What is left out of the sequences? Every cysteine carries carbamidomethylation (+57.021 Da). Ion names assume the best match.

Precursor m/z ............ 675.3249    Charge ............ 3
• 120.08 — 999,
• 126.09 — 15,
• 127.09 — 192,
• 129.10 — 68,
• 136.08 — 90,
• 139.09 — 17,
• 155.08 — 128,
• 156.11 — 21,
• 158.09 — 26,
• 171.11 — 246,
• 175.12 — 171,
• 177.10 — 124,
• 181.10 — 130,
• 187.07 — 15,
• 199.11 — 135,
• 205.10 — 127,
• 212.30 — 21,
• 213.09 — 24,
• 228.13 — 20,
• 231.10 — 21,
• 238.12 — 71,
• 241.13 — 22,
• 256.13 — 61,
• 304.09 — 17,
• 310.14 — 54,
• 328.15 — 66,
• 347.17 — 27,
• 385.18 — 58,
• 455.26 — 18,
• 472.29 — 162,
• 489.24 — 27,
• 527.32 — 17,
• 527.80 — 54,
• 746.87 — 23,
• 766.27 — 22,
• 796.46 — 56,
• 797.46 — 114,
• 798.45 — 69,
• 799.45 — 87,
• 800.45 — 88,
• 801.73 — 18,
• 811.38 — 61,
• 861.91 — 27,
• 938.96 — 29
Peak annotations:
175.12	y1
472.29	y4
797.46	y7
527.80	y9 2+
746.87	y12 2+
811.38	y13 2+
861.91	y14 2+
938.96	y16 2+
205.10	b2
158.09	y1-NH3
455.26	y4-NH3
228.13	y4-NH3 2+
385.18	b4-H2O
177.10	a2
127.09	internal GP-CO
155.08	internal GP
171.11	internal PT-CO
181.10	internal PT-H2O
199.11	internal PT
213.09	internal TE-H2O
231.10	internal TE
238.12	internal GPT-H2O
256.13	internal GPT
310.14	internal PTE-H2O
328.15	internal PTE
120.08	imm(F)
136.08	imm(Y)
Peptide matches:
#1 FGPTEYCN(+0.98)TRPVQ(+0.98)PISR - secure, 98%
Formula: C88H134N24O29S
Precursor mass error: +2.9 ppm
Protein match: Scleritin (I1VRM5)
Precursor neutral mass: 2022.953 Da
Order not shown by the fragments: Y6-N8, T9-R10, P11-Q13, P14-S16

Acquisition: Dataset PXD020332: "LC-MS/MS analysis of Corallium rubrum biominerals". The sample was prepared from Corallium rubrum. The sample: material: axial skeleton; extract: insoluble organic matrix (acetic acid insoluble); setting: aquarium-cultured colonies, 18 °C seawater. The enzyme used for digestion was trypsin. Acquisition instrument: Q Exactive HF.